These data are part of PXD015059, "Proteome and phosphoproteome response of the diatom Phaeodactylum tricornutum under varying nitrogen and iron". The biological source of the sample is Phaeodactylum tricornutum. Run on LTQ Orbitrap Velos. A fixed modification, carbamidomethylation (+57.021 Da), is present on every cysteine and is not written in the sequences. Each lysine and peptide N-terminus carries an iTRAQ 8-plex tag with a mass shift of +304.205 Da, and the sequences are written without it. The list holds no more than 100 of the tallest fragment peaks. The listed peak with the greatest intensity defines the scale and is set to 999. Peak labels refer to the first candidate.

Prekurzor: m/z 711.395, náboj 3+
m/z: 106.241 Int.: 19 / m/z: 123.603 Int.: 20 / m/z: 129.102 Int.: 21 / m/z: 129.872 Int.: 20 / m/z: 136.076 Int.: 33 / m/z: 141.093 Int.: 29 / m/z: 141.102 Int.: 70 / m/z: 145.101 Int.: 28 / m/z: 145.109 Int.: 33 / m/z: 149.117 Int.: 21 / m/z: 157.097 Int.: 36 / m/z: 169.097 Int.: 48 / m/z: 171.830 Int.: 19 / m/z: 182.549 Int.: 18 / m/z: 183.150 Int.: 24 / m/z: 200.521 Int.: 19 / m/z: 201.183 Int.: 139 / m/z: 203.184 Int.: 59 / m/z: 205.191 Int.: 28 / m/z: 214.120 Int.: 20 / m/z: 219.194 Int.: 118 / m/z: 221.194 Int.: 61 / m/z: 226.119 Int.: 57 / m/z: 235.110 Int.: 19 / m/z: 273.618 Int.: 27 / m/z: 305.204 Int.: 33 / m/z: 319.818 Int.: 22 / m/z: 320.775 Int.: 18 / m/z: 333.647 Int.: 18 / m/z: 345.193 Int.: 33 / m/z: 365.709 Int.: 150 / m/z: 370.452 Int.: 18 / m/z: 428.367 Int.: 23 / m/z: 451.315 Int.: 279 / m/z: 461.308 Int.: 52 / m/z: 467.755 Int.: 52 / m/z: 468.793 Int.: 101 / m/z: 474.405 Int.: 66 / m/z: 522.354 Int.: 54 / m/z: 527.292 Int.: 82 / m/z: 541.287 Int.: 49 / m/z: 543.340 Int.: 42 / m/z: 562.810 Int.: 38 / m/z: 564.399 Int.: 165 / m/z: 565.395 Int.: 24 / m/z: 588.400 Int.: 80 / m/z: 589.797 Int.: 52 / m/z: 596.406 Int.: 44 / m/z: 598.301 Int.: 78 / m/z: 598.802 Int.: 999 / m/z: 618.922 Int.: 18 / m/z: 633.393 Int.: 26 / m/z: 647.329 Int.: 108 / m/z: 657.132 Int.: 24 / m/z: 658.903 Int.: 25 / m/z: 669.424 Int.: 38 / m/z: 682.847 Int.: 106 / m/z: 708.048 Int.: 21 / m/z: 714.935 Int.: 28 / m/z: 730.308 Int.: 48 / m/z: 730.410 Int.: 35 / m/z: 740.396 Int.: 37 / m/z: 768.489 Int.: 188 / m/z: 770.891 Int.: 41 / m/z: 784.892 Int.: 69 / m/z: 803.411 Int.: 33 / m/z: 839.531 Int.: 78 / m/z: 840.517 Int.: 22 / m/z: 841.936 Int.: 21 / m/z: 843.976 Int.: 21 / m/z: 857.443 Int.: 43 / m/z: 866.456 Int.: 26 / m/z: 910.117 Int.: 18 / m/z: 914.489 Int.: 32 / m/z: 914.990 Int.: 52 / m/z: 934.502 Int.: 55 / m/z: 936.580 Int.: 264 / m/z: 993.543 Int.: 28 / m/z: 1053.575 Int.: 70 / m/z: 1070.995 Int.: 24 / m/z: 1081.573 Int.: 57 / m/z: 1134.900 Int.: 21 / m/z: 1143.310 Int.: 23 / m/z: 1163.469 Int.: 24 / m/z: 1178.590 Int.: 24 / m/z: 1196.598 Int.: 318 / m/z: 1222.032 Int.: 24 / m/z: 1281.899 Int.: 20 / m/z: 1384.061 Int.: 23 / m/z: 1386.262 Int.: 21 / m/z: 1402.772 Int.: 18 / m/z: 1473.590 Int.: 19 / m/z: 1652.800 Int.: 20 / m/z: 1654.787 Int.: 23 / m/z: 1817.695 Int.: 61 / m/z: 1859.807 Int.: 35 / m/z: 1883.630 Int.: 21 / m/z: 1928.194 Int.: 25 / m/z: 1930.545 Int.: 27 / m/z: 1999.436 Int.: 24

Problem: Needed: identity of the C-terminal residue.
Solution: K, lysine.

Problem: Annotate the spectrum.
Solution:
451.315  y1 +K
564.399  y2 +L
768.489  y4 +GF
839.531  y5 +A
936.580  y6 +P
468.793  y6++
1402.772  y10
461.308  b1 +R
730.410  b4 +PGD
365.709  b4++
934.502  b6 +FG
467.755  b6++
1081.573  b7 +F
541.287  b7++
1196.598  b8 +D
598.802  b8++
647.329  b9++ +P
682.847  b10++ +A
784.892  b12++ +GF
1178.590  b8-H2O
589.797  b8-H2O++
1053.575  a7
141.102  internal PA-CO
169.097  internal PA
226.119  internal PAG
565.395  y2 13C

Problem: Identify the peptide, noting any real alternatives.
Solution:
1) RPGDFGFDPAGFLK 99%

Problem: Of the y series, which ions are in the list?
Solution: y1, y2, y4, y5, y6 and y10.

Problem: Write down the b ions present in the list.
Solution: b1, b4, b6, b7, b8, b9, b10 and b12.

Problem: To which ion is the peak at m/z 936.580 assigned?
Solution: It is y6 at m/z 936.580: the last 6 residues (PAGFLK), charge 1+.